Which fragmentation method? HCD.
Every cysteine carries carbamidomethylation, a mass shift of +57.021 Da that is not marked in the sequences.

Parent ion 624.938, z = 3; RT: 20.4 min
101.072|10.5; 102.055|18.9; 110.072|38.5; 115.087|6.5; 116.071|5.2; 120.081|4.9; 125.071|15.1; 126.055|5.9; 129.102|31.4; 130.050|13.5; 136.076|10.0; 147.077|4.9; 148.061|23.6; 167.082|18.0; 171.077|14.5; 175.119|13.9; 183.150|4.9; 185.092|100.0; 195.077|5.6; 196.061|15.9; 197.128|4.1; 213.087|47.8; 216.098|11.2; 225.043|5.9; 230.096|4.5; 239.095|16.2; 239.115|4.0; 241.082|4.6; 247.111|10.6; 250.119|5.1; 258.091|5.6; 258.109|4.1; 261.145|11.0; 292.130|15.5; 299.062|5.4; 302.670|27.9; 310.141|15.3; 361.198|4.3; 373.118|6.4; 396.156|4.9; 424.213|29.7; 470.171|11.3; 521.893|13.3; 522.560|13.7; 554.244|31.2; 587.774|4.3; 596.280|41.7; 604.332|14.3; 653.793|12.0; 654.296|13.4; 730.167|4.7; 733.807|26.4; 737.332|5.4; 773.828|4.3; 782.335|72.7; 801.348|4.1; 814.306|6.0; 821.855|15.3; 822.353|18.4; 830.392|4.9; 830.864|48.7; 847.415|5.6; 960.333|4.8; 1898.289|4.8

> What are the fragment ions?
175.119: y1+ +R
361.198: y2+ +W
604.332: y4+ +SR
302.670: y4++
847.415: y6+ +QD
424.213: y6++
596.280: y10++
653.793: y11++ +D
733.807: y12++ +C
782.335: y13++ +P
521.893: y13+++
830.864: y14++ +P
554.244: y14+++
213.087: b2+ +DP
310.141: b3+ +P
830.392: y6-NH3+
773.828: y13-NH3++
821.855: y14-H2O++
822.353: y14-NH3++
195.077: b2-H2O+
292.130: b3-H2O+
185.092: a2+
230.096: int PC-CO
258.091: int PC
373.118: int PCD
470.171: int PPCD
101.072: immonium Q
654.296: y11++ 13C

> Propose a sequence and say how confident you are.
#1 DPPPCDAGTDQDSRWR, probability 99%